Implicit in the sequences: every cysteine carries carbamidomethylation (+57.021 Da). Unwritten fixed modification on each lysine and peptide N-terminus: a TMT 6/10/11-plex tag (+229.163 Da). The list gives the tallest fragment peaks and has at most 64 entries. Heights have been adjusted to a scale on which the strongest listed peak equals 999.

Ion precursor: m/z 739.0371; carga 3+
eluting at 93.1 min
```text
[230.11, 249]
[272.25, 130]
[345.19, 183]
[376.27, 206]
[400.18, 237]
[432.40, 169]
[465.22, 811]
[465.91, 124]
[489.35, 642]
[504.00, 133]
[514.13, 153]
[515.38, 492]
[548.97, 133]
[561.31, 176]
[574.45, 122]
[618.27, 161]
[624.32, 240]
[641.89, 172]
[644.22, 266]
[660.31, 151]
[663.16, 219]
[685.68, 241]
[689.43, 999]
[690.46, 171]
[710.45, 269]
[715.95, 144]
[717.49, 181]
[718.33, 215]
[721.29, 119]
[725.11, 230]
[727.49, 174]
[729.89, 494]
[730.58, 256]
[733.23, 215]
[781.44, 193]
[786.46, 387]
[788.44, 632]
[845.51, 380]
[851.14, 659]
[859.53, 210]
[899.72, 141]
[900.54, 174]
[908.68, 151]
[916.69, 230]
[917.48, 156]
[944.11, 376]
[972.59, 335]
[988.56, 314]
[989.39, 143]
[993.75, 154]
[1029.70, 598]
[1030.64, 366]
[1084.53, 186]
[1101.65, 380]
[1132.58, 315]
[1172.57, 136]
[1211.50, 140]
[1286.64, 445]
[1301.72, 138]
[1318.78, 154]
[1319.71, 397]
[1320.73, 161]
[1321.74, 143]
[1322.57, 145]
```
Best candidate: VADEGSGPTAGDMAGLERPR
Match confidence: secure, 99%
Molecular formula: C88[13C]4H152N27[15N]O33S | Precursor error: -0.3 ppm | Intensity explained: 40% | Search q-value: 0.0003 | Organism: Homo sapiens | Observed mass: 2214.089 Da
Marked peaks: 272.25 y2, 727.49 y6, 465.22 y8^2, 1101.65 y10, 1172.57 y11, 786.46 y16^2, 851.14 y17^2, 908.68 y18^2, 944.11 y19^2, 400.18 b2, 515.38 b3, 788.44 b6, 845.51 b7, 1286.64 b12, 972.59 b18^2, 710.45 y6-NH3, 781.44 y7-NH3, 548.97 b10-H2O^2, 644.22 b4 or b12^2, 733.23 precursor-H2O^3

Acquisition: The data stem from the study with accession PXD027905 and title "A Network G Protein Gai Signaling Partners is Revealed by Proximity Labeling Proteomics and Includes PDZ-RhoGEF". Taxonomy: Homo sapiens. Protein cleavage by trypsin. Run on Orbitrap Fusion, fragmented with CID. The fragment scans are low resolution (about ±0.5 m/z).